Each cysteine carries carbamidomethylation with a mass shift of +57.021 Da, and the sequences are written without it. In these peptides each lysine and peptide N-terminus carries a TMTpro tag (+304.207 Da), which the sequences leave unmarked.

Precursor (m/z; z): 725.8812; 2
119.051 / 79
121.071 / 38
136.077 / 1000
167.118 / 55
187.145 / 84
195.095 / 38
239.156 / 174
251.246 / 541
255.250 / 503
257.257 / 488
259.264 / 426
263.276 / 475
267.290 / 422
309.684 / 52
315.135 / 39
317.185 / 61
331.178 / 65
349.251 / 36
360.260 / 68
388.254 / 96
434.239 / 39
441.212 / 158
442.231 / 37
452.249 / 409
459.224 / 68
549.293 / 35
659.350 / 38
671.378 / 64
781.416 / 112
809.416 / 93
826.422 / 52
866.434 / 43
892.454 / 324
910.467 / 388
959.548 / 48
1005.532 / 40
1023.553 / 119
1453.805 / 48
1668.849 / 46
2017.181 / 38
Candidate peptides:
#1 M(ox)PPYTIVYF (prob. 99%)
Monoisotopic mass: 1449.7539 Da
Matched intensity: 37%
Backbone bonds with an ion: 5 of 8
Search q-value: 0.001
Neutral mass: 1449.748 Da
Cleavage: one end was not made by the enzyme
Annotated peaks: 136.08 imm. Y | 452.25 b1 | 459.22 int PPYT | 549.29 b2 | 671.38 int PPYTIV | 809.42 b4 | 892.45 b5-18 | 910.47 b5 | 959.55 b6-64 | 1005.53 b6-18 | 1023.55 b6

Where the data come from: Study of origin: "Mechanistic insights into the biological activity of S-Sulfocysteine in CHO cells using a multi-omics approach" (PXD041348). Sample: Cricetulus griseus. Sample conditions: run type: fraction series; strain: CHO-K1 GS; material: cells; extract: tryptic peptides, high pH reversed-phase fraction; fraction: fraction 4. Cleaved with trypsin. MS instrument: timsTOF Pro.